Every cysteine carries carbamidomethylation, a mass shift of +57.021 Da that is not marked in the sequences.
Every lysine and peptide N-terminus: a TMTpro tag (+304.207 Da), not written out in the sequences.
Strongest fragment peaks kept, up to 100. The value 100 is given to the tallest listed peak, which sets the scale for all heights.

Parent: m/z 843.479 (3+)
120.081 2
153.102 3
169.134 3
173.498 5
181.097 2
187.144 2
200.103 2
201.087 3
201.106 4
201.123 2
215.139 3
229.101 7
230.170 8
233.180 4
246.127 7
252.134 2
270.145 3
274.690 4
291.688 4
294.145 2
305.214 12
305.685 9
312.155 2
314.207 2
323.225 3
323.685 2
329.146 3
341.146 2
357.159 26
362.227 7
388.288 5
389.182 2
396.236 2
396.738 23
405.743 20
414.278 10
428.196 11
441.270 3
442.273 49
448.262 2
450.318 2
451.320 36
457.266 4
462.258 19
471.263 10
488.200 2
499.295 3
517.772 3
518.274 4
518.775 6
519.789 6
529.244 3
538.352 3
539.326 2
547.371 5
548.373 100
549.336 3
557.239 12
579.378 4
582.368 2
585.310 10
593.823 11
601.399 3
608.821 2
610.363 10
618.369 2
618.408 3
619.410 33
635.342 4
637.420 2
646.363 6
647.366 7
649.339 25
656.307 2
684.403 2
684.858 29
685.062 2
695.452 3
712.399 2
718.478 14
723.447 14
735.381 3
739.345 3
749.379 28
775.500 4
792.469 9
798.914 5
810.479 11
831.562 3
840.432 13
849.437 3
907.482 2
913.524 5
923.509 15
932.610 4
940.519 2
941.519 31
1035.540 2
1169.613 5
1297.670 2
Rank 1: HPALSMPMQAEVTLVAPK
How sure: 0.99
Calculated mass: 2527.4152 Da; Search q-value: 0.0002; Taxon: Rattus norvegicus; Order not fixed by the main ion series: none
What each peak is: 548.37 (y2); 442.27 (b1); 451.32 (y1); 619.41 (y3); 941.52 (b6); 684.86 (b10^2+); 749.38 (b11^2+); 357.16 (int. PMQ); 649.34 (b9^2+); 396.74 (b5-H2O^2+); 405.74 (b5^2+); 462.26 (b6-H2O^2+); 923.51 (b6-H2O); 723.45 (b4); 718.48 (y4); 840.43 (b13-H2O^2+); 305.21 (cleaved tag); 557.24 (int. PMQAE); 810.48 (b5); 428.20 (int. PMQA); 471.26 (b6^2+); 610.36 (b3); 414.28 (a1); 585.31 (b8^2+); 792.47 (b5-H2O); 305.69 (b3^2+); 362.23 (b4^2+); 229.10 (int. MP); 519.79 (b7^2+); 798.91 (b12^2+); 1169.61 (b8); 913.52 (a6); 201.11 (int. MP-CO); 932.61 (y6); 274.69 (y2^2+); 329.15 (int. QAE); 601.40 (y3-H2O); 215.14 (int. TL); 695.45 (a4); 831.56 (y5); 201.09 (int. AE); 849.44 (b13^2+); 187.14 (int. TL-CO); 656.31 (int. PMQAEV); 314.21 (int. VTL); 200.10 (int. QA); 1297.67 (b9); 201.12 (int. LS); 582.37 (a3); 539.33 (b2); 488.20 (int. MPMQ)

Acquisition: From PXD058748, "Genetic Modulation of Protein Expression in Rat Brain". Species of origin: Rattus norvegicus. Sample details: material: whole brain. Peptides were produced with trypsin as the protease. Precursors were fragmented using HCD; instrument: Orbitrap Fusion.